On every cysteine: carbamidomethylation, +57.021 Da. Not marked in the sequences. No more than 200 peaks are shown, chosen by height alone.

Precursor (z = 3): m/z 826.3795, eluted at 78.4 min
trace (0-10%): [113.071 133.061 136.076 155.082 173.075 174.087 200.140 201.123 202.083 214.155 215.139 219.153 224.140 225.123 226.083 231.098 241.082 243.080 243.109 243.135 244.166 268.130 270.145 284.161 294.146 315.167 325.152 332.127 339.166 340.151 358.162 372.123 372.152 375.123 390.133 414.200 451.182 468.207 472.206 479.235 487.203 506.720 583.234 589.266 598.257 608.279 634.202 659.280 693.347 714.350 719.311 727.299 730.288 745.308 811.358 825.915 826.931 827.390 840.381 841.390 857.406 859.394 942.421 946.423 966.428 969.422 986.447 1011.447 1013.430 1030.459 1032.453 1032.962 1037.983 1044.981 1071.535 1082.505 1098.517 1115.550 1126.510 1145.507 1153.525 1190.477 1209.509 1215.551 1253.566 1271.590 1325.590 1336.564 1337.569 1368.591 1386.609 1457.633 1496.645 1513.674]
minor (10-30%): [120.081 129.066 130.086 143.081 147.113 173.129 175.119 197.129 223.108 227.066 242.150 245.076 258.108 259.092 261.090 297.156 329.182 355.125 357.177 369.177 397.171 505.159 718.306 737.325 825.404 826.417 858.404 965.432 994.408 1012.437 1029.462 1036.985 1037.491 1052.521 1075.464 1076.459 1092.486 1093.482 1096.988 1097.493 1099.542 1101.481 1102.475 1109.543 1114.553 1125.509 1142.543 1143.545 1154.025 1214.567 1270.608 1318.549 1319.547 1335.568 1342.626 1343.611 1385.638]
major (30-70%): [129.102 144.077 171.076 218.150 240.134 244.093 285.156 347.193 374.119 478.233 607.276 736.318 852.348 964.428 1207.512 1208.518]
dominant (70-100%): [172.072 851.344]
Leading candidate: [Carbamyl]-QLEEERNSLQDQLDEEMEAK
Estimated confidence: 0.99
Modifications: carbamylation on the N-terminus | Elemental formula: C99H161N29O43S | Precursor mass error: +5.8 ppm | Bonds covered: 16 of 19 | Source protein: Myosin-11 (MYH11, P35749) | Protein positions: 1340-1359 | Measured neutral mass: 2476.117 Da
Ion assignments: 147.113 y1, 218.150 y2, 347.193 y3, 478.233 y4, 607.276 y5, 736.318 y6, 851.344 y7, 964.428 y8, 1092.486 y9, 1207.512 y10, 1335.568 y11, 1032.453 y17^2, 1096.988 y18^2, 1153.525 y19^2, 172.072 b1, 285.156 b2, 414.200 b3, 942.421 b7, 1029.462 b8, 1142.543 b9, 1270.608 b10, 1385.638 b11, 1513.674 b12, 129.102 y1-18, 130.086 y1-17, 200.140 y2-18, 201.123 y2-17, 329.182 y3-18, 589.266 y5-18, 718.306 y6-18, 946.423 y8-18, 1075.464 y9-17, 1318.549 y11-17, 659.280 y11-18^2, 268.130 b2-17, 397.171 b3-17, 811.358 b6-17, 1011.447 b8-18, 1012.437 b8-17, 506.720 b8-17^2, 1125.509 b9-17, 1253.566 b10-17, 1368.591 b11-17, 144.077 a1, 1114.553 a9, 174.087 NS-28 internal, 202.083 NS internal, 214.155 LQ-28 internal, 215.139 LE-28 internal, 225.123 LE-18 internal, 227.066 DE-18 internal, 231.098 EE-28 internal, 241.082 EE-18 internal, 242.150 LQ internal, 243.080 EM-18 internal, 243.135 LE internal, 244.093 QD internal, 245.076 DE internal, 259.092 EE internal, 261.090 EM internal, 297.156 NSL-18 internal, 315.167 NSL internal, 332.127 MEA internal, 340.151 LDE-18 internal, 357.177 LQD internal, 358.162 LDE internal, 372.123 EEM-18 internal, 372.152 QDQ internal, 374.119 DEE internal, 390.133 EEM internal, 472.206 DQLD internal, 487.203 LDEE internal, 505.159 DEEM internal, 173.075 b1 isotope, 219.153 y2 isotope, 375.123 DEE internal isotope, 479.235 y4 isotope, 608.279 y5 isotope, 719.311 y6-18 isotope, 737.325 y6 isotope, 852.348 y7 isotope, 965.432 y8 isotope, 966.428 y8 2nd isotope, 1030.459 b8 isotope, 1032.962 y17^2 isotope, 1076.459 y9-17 isotope, 1093.482 y9 isotope, 1097.493 y18^2 isotope, 1115.550 a9 isotope, 1126.510 b9-17 isotope, 1143.545 b9 isotope, 1208.518 y10 isotope, 1319.547 y11-17 isotope, 1336.564 y11 isotope, 1337.569 y11 2nd isotope

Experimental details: The sample was prepared from Homo sapiens. Experimental condition: clinical group: histologically normal; time: adult; material: gallbladder; extract: basic reversed-phase peptide fractionation; method: basic reversed-phase fractionation, LTQ Orbitrap Elite; fraction: 15. The protein sample was treated with trypsin for digestion. How were the ions fragmented? By HCD.